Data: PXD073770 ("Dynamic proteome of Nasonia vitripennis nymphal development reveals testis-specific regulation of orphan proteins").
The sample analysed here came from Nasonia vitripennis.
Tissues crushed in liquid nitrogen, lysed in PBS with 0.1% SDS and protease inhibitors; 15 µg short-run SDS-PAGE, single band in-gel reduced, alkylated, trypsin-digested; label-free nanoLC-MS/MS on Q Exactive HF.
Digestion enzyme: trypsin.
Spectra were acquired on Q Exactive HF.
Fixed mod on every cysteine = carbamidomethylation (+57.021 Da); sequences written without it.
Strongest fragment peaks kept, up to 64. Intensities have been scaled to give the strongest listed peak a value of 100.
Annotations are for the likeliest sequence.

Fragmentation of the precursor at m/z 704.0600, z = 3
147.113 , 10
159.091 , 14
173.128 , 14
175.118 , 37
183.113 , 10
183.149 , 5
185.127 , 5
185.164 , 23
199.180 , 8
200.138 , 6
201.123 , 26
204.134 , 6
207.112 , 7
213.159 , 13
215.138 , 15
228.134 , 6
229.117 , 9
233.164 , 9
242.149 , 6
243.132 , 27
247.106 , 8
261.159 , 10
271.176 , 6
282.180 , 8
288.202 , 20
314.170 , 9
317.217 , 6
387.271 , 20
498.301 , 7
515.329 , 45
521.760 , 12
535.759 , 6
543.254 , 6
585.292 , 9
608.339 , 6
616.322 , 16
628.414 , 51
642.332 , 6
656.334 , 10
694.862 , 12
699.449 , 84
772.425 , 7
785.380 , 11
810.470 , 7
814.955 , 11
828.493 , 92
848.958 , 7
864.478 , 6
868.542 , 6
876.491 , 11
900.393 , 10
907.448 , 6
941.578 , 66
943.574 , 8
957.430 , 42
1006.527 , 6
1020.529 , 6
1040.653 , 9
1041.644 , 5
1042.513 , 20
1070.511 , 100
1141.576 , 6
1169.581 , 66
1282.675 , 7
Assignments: 175.118: y1 +R | 288.202: y2 +L | 387.271: y3 +V | 515.329: y4 +Q | 628.414: y5 +L | 699.449: y6 +A | 828.493: y7 +E | 941.578: y8 +L | 1040.653: y9 +V | 543.254: b4 | 656.334: b5 +L | 785.380: b6 +E | 957.430: b8 +DG | 1070.511: b9 +L | 535.759: b9 2+ | 1169.581: b10 +V | 585.292: b10 2+ | 1282.675: b11 +L | 271.176: y2-NH3 | 498.301: y4-NH3 | 1042.513: a9 | 185.127: int. AL | 185.164: int. LV-CO | 200.138: int. QV-CO | 213.159: int. LV | 215.138: int. LE-CO | 228.134: int. QV | 242.149: int. LQ | 243.132: int. LE | 314.170: int. LEA
Top hit: YLEHLEDGLVLEALQVLR - 99%
Modified residues: none; Monoisotopic mass: 2109.1470 Da; Bond coverage: 13 of 17; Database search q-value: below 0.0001; Protein: CTLH domain-containing protein (A0A7M7Q1A2); Location: 151-168; Protein's organism: Nasonia vitripennis